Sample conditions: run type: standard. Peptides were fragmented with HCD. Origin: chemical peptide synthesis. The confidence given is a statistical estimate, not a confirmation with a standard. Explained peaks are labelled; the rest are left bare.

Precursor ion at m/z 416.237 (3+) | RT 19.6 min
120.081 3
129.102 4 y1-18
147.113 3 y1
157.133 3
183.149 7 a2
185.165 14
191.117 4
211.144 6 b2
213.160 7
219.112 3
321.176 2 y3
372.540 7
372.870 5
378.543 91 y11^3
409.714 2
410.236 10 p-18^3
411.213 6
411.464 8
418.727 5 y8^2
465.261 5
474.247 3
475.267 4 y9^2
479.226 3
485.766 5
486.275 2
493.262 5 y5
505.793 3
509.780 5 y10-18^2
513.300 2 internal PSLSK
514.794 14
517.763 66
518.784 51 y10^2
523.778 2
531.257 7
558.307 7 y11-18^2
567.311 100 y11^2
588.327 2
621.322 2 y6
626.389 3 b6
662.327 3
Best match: LPSLSKQTASSK
Probability: 99%
Modified residues: none; Elemental formula: C53H95N15O19; Monoisotopic mass: 1245.6929 Da; Explained intensity: 64%; Bond coverage: 8 of 11; Stretches of unproven order: S5-K6, T8-A9